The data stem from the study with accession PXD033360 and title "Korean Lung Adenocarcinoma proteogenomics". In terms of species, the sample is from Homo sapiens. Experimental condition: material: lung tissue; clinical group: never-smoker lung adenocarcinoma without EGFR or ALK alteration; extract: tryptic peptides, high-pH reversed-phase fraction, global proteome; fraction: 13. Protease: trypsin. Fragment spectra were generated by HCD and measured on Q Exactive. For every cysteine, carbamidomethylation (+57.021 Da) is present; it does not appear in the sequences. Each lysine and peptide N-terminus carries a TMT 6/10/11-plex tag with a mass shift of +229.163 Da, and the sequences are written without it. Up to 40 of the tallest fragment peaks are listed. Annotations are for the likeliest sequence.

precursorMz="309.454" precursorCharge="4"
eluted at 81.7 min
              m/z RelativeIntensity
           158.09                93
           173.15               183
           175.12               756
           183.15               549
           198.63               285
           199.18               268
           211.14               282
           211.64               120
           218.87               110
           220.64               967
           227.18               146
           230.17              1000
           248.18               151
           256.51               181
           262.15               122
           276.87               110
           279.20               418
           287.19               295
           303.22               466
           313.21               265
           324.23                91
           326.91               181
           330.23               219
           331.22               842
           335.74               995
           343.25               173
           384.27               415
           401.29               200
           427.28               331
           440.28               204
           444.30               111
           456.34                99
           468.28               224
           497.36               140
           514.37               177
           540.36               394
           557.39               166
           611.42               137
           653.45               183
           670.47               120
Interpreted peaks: 175.12: y1; 444.30: y3; 557.39: y4; 279.20: y4(2+); 670.47: y5; 335.74: y5(2+); 384.27: y6(2+); 256.51: y6(3+); 331.22: b1; 468.28: b2; 158.09: y1-NH3; 313.21: y2-H2O; 427.28: y3-NH3; 540.36: y4-NH3; 653.45: y5-NH3; 303.22: a1; 440.28: a2; 183.15: internal-PL-CO; 199.18: internal-LL-CO; 211.14: internal-PL; 227.18: internal-LL; 324.23: internal-PLL; 230.17: cleaved tag
Leading candidate: THPLLLRR
Confidence: 75%
Could also be: THPLLIRR (20%)
The I/L forms fit the peaks equally well.